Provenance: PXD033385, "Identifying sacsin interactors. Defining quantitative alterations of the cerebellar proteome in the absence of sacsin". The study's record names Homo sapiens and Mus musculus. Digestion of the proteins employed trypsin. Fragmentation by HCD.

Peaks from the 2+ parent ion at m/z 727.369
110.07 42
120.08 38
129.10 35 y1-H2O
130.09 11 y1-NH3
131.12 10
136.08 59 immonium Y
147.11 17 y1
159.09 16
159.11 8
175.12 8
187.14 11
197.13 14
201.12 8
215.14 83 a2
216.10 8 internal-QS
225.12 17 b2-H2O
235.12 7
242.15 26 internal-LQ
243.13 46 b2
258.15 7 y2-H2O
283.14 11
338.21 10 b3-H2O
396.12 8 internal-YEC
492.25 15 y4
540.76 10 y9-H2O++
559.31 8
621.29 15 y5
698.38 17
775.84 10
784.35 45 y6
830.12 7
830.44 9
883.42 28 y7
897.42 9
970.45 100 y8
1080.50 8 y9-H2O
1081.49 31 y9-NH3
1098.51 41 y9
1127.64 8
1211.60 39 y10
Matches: {"EILQSVYECIEK": "90%"}
Chemical formula: C64H104N14O22S | Cleavages seen: 8 of 11 | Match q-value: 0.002 | From protein: Glycerol kinase (Gk, Q64516) | Position in protein: 59-70 | Species: Mus musculus | Observed mass: 1452.723 Da